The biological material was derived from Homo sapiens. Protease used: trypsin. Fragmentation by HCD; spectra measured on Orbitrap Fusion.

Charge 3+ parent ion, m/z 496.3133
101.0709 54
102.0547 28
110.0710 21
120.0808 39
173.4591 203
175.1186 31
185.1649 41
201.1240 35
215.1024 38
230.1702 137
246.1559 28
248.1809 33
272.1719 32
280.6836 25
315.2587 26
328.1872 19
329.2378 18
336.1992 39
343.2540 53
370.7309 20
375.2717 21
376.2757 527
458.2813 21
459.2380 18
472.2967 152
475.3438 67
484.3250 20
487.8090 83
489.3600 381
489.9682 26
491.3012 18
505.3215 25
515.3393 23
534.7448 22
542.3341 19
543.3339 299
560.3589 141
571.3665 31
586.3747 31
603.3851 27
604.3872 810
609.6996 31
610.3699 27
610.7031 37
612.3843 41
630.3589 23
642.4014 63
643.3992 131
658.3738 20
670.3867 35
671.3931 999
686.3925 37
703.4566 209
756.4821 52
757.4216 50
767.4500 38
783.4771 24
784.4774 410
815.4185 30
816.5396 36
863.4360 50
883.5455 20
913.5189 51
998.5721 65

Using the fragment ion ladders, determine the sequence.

A neutral mass of 1485.918 Da follows from the precursor at m/z 496.3133 with charge 3+.

Start at 19.018 (water plus a proton) and follow the y series from the C-terminus:
y1 376.2757: +357.2579 = K(+229.16)
y2 489.3600: +113.0843 = L/I
y3 604.3872: +115.0272 = D
y4 703.4566: +99.0694 = V
y5 816.5396: +113.0830 = L/I
Interval from the last y ion to the full peptide (MH+): 670.39 = a stretch of undetermined residues

b series | from N-terminus | start H+ (1.007):
b1 343.2540: +342.2467 = L/I with the terminal +229.16
b2 472.2967: +129.0427 = E
b3 543.3339: +71.0372 = A
b4 671.3931: +128.0592 = Q
b5 784.4774: +113.0843 = L/I
b6 883.5455: +99.0681 = V
b7 998.5721: +115.0266 = D
Last b -> MH+ - H2O (whole peptide): 470.34 = a gap, perhaps K(+229.16) + L/I

The matched peptide is [+229.1629]-LEAQLVDLK[+229.1629], calculated mass 1485.917 Da. Telling L from I takes more than these masses.

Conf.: high
Labelled peaks:
m/z 671.3931: b4
m/z 604.3872: y3
m/z 376.2757: y1
m/z 784.4774: b5
m/z 489.3600: y2
m/z 543.3339: b3
m/z 703.4566: y4
m/z 472.2967: b2
m/z 230.1702: intact tag
m/z 643.3992: a4
m/z 998.5721: b7
m/z 101.0709: immonium Q
m/z 343.2540: b1
m/z 756.4821: a5
m/z 767.4500: b5-17
m/z 215.1024: int VD
m/z 816.5396: y5
m/z 586.3747: y3-18
m/z 102.0547: immonium E
m/z 315.2587: a1
m/z 515.3393: a3
m/z 883.5455: b6
m/z 328.1872: int LVD